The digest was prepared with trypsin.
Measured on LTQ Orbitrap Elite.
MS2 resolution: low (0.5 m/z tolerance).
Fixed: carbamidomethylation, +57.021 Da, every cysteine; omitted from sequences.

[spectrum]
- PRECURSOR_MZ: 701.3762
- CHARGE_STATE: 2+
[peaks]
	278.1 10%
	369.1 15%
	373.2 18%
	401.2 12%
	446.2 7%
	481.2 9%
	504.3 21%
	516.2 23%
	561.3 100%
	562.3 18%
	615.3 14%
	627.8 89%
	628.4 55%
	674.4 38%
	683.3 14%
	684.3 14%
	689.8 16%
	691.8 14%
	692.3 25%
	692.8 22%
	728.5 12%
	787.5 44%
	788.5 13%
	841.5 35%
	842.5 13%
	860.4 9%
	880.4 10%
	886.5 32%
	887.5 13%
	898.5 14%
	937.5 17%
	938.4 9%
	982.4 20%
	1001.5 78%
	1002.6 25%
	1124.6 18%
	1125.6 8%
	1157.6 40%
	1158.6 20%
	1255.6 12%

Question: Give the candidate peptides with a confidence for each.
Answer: FPGVDVLLGPEMK, high

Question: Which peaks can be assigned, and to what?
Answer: y(5) = 561.3 | y(12)^2 = 627.8 | y(9) = 1001.5 | y(7) = 787.5 | y(11) = 1157.6 | y(6) = 674.4 | b(8) = 841.5 | y(8) = 886.5 | y(9)+i = 1002.6 | precursor-H2O^2 = 692.3 | b(5) = 516.2 | y(4) = 504.3 | y(11)+i = 1158.6 | b(11) = 1124.6 | a(4) = 373.2 | y(5)+i = 562.3 | b(9) = 898.5 | b(6) = 615.3 | y(7)+i = 788.5 | y(8)+i = 887.5 | b(8)+i = 842.5 | b(7) = 728.5 | b(12) = 1255.6 | b(4) = 401.2 | b(9)-H2O = 880.4 | y(2) = 278.1 | b(11)+i = 1125.6

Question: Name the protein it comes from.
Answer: Carbamoyl phosphate synthase large chain (carB, A0A1E7YTY9), residues 898 to 910.

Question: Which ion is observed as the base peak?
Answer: The ion y(5) accounts for m/z 561.3: the last 5 residues (GPEMK), charge 1+.